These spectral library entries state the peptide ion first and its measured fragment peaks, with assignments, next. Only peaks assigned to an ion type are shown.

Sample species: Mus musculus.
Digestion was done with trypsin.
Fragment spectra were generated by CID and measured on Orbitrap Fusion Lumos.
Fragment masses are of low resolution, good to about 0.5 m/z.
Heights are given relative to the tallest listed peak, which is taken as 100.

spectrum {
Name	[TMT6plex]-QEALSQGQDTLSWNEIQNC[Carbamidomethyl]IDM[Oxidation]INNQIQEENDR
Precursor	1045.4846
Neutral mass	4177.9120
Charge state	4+
#m/z	RA	ion
404.10	17	y3
533.18	18	y4
558.33	30	b3
630.38	19	y10++
644.45	95	b10++
662.20	40	y5
671.58	100	b4
758.27	34	b5
759.24	16	b5 13C
772.14	14	y6-H2O
790.22	72	y6
791.32	20	y6 13C
874.47	14	y14++
886.33	38	b6 or y7-NH3
903.32	42	y7
959.01	61	b15++
1011.76	46	y16++
1015.89	18	b16++
1031.45	18	y8
1071.47	26	b8
1132.43	24	y18++
1145.42	22	y9
1146.48	15	y9 13C
1196.74	14	y19++
1216.74	37	b19++
1253.37	26	y20++
1259.44	28	y10
1346.78	37	y21++
1400.73	48	b11
1401.69	37	b11 13C
1446.88	21	y23++
1469.82	14	b12-H2O
}
Match confidence: 0.99